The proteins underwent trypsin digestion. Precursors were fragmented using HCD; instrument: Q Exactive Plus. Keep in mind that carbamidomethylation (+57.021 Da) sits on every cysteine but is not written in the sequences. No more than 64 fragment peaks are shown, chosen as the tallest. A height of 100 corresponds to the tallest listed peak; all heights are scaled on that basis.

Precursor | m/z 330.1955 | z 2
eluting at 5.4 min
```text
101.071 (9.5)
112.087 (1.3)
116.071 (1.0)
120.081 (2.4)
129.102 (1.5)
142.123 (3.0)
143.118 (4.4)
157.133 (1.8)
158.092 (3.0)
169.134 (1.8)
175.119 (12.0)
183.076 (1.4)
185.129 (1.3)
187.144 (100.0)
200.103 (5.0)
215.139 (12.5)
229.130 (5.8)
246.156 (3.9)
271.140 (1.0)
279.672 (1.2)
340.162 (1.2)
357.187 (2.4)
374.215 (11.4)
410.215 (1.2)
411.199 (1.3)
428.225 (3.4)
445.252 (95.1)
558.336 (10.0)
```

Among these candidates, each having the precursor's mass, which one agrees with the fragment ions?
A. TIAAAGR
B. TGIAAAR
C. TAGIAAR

A: TIAAAGR. b and y ions matched to peaks: 6 for A, 4 for B and 4 for C.

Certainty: very likely, 90%
Matched peaks: 187.14 -> a2 | 445.25 -> y5 | 215.14 -> b2 | 175.12 -> y1 | 374.22 -> y4 | 558.34 -> y6 | 200.10 -> AAG internal | 428.23 -> y5-NH3 | 158.09 -> y1-NH3 | 357.19 -> y4-NH3 | 157.13 -> IA-CO internal | 185.13 -> IA internal | 112.09 -> imm R-NH3 | 279.67 -> y6^2+ | 271.14 -> AAAG internal